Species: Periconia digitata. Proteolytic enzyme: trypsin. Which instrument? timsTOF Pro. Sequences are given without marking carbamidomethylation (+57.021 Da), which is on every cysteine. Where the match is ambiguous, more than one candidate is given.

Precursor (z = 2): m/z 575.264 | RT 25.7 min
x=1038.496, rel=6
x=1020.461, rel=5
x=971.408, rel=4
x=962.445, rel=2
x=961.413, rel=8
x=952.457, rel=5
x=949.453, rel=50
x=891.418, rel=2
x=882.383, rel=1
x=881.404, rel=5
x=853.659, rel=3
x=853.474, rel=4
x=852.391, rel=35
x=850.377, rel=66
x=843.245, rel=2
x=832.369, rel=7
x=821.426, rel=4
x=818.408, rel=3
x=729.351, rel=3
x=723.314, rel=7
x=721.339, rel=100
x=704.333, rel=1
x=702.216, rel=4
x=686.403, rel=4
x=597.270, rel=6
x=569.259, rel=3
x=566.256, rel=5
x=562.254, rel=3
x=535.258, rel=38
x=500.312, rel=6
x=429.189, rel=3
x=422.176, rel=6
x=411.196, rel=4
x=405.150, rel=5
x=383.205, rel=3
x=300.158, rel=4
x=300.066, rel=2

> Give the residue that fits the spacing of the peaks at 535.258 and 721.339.
Difference 186.081, in line with tryptophan (W) (residue mass 186.079).

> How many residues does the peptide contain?
Length: 9 residues.

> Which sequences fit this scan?
- EAVEWLCSR, probability 99%

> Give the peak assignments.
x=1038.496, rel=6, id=n/a
x=1020.461, rel=5, id=n/a
x=971.408, rel=4, id=n/a
x=962.445, rel=2, id=n/a
x=961.413, rel=8, id=n/a
x=952.457, rel=5, id=n/a
x=949.453, rel=50, id=y7
x=891.418, rel=2, id=n/a
x=882.383, rel=1, id=n/a
x=881.404, rel=5, id=n/a
x=853.659, rel=3, id=n/a
x=853.474, rel=4, id=n/a
x=852.391, rel=35, id=n/a
x=850.377, rel=66, id=y6
x=843.245, rel=2, id=n/a
x=832.369, rel=7, id=y6-18
x=821.426, rel=4, id=n/a
x=818.408, rel=3, id=n/a
x=729.351, rel=3, id=n/a
x=723.314, rel=7, id=n/a
x=721.339, rel=100, id=y5
x=704.333, rel=1, id=n/a
x=702.216, rel=4, id=n/a
x=686.403, rel=4, id=n/a
x=597.270, rel=6, id=b5-18
x=569.259, rel=3, id=n/a
x=566.256, rel=5, id=prec-18^2+
x=562.254, rel=3, id=n/a
x=535.258, rel=38, id=y4
x=500.312, rel=6, id=n/a
x=429.189, rel=3, id=b4
x=422.176, rel=6, id=y3
x=411.196, rel=4, id=n/a
x=405.150, rel=5, id=y3-17
x=383.205, rel=3, id=n/a
x=300.158, rel=4, id=b3
x=300.066, rel=2, id=n/a

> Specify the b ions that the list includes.
b3 and b4.

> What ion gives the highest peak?
Peak at m/z 721.339, assigned y5: the last 5 residues (WLCSR), charge 1+.